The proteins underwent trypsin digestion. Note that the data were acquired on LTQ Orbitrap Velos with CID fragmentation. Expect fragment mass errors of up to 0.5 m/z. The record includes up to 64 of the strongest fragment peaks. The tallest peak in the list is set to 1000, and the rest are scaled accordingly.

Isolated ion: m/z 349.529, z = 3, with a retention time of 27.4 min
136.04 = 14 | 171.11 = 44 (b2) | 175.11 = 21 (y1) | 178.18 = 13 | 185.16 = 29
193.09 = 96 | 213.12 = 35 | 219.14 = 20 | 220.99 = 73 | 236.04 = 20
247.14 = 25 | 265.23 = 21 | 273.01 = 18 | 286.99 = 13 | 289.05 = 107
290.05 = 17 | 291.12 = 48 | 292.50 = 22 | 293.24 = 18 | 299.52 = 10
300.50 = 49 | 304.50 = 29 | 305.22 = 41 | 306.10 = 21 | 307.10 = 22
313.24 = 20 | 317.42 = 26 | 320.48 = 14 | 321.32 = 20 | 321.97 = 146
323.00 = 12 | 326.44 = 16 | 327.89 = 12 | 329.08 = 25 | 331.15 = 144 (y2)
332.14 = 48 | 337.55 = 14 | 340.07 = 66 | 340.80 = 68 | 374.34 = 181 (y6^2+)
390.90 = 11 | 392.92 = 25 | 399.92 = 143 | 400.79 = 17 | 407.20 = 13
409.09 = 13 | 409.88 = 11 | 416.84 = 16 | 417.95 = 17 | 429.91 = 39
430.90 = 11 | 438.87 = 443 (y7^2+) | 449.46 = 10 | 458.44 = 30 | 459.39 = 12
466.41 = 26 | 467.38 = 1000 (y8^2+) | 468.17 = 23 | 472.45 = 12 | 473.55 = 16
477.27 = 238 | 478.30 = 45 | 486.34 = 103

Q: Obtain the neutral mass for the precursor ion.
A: It comes to 1045.565 Da, via (m/z − 1.00728) × 3.

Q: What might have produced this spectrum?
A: LGEFAPTRR
ID confidence: very likely, 95%

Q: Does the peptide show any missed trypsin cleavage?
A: 1 in total, after R8.